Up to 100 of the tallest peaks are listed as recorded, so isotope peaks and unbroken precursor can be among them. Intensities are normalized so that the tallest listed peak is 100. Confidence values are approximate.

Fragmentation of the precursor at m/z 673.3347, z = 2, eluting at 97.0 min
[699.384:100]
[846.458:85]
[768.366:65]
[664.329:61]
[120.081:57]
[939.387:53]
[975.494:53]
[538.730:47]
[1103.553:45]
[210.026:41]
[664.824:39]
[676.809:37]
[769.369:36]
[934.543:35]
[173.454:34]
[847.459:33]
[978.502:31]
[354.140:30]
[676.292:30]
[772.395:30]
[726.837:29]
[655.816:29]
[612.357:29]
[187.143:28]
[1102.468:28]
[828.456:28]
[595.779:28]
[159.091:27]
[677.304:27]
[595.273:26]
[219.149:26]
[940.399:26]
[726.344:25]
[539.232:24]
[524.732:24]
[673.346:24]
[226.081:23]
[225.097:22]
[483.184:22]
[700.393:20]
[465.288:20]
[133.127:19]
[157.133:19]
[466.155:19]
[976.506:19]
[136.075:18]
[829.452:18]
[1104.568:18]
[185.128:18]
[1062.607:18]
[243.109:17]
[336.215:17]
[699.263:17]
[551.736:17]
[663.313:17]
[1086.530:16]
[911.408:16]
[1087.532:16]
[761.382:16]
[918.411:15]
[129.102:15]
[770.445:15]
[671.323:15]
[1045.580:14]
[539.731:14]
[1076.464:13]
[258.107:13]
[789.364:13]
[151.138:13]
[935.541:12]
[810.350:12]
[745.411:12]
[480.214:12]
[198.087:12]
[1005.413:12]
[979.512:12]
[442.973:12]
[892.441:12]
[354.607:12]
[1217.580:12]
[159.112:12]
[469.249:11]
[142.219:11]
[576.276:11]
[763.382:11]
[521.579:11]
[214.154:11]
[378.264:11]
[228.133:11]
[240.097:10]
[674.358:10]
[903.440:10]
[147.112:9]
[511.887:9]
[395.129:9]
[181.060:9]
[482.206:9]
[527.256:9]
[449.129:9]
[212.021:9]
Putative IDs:
#1 QNQEFSFGNLR[+6.0201] (99%)
Modifications: a heavy SILAC label on R11 | Cleavages seen: 7 of 10 | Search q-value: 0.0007 | Species: Homo sapiens | Precursor neutral mass: 1344.655 Da | Order not shown by the fragments: G8-R11
Fragment ions:
- 120.08: imm F
- 225.10: b2-H2O
- 226.08: b2-NH3
- 243.11: b2
- 354.14: b3-NH3
- 465.29: y4
- 482.21: b4-H2O
- 483.18: b4-NH3
- 612.36: y5
- 664.33: parent-H2O^2
- 699.38: y6
- 700.39: y6 13C
- 828.46: y7-H2O
- 846.46: y7
- 847.46: y7 13C
- 975.49: y8
- 1086.53: y9-NH3
- 1087.53: y9-NH3 13C
- 1103.55: y9
- 1217.58: y10

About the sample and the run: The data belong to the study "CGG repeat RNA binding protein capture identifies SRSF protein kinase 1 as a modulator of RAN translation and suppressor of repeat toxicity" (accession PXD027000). Biological source: Homo sapiens. Experimental condition: strain: HEK293T; material: cells; extract: FLAG pull-down of PP7-tagged RNA. The proteins underwent trypsin digestion. The mass spectrometer used was Orbitrap Fusion, with HCD as the fragmentation method.